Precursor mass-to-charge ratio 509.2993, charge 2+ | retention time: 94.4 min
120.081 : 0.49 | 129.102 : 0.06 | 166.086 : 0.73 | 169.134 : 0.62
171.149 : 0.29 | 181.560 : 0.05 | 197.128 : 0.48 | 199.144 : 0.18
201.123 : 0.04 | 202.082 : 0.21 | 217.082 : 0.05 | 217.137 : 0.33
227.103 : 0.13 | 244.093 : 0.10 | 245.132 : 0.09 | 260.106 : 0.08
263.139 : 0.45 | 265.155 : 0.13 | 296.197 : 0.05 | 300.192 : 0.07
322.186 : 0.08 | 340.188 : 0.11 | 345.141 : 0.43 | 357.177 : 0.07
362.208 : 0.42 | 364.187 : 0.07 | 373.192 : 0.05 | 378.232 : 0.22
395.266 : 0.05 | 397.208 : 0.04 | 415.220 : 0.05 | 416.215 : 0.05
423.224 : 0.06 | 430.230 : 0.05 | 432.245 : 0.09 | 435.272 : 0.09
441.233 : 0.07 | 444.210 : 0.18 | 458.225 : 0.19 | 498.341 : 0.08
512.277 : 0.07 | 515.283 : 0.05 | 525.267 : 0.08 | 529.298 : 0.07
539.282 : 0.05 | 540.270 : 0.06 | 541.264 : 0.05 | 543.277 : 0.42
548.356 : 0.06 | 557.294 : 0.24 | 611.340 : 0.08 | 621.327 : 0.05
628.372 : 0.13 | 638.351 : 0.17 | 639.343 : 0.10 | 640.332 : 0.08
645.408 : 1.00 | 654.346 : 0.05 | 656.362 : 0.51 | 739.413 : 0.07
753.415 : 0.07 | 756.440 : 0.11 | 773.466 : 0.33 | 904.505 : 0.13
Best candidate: IMQPILRF [99%]
Mods: none
Elemental formula: C48H80N12O10S
Calculated monoisotopic mass: 1016.5841 Da
Mass error: -0.1 ppm
Intensity explained: 31%
Bond coverage: 7 of 7
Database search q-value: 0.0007
Observed mass: 1016.584 Da
Explained peaks:
- imm. F, 120.081
- y1, 166.086
- a2, 217.137
- b2, 245.132
- y2, 322.186
- b3, 373.192
- y3, 435.272
- y4, 548.356
- y5, 645.408
- y6-17, 756.440
- y6, 773.466
- y7, 904.505
Another precursor seems to contribute: VVTDQIPVF (2+, m/z 509.28): b2 199.144, y2 265.155, b3 300.192, y3 362.208, b4 415.220, b5 543.277, b6 656.362, b7 753.415

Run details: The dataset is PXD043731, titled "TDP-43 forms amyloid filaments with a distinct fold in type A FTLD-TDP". The sample under study is from Homo sapiens. Proteins were subjected to digestion with chymotrypsin. How were the spectra acquired? On Orbitrap Eclipse, using HCD.